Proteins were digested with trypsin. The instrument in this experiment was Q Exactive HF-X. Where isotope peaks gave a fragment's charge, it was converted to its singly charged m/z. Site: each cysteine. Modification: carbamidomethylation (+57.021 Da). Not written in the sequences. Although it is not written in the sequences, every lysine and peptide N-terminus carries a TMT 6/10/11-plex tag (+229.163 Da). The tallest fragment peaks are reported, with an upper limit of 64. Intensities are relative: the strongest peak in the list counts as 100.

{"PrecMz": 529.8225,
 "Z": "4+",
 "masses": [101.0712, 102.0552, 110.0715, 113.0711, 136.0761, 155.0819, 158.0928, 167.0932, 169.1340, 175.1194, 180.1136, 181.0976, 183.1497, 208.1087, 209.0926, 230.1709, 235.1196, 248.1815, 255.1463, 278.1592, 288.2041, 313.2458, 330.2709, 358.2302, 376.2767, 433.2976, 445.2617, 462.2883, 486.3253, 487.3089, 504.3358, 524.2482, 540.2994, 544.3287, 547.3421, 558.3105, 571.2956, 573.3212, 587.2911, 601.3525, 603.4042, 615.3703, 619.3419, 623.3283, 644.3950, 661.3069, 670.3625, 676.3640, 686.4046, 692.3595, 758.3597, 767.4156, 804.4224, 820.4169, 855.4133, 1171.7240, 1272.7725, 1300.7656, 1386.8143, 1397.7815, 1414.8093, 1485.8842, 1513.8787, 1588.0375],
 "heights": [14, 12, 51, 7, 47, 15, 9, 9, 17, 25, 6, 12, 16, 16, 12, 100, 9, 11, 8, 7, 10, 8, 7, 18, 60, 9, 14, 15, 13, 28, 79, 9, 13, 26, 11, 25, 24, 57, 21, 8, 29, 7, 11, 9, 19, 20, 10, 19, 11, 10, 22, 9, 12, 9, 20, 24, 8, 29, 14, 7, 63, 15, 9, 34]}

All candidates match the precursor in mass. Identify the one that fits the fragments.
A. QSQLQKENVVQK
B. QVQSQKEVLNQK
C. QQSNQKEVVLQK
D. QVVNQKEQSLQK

A, which is QSQLQKENVVQK. Compare the matched b and y ions: 11 for A, 3 for B, 5 for C and 3 for D.

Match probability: 99%
Assigned peaks:
  101.0712 imm. Q
  102.0552 imm. E
  230.1709 intact tag
  358.2302 b1
  376.2767 y1
  445.2617 b2
  486.3253 y2-18
  487.3089 y2-17
  504.3358 y2
  573.3212 b3
  601.3525 int KEN
  603.4042 y3
  615.3703 int QKE
  686.4046 b4
  1171.7240 b6
  1272.7725 a7
  1300.7656 b7
  1386.8143 a8
  1397.7815 b8-17
  1414.8093 b8
  1485.8842 a9
  1513.8787 b9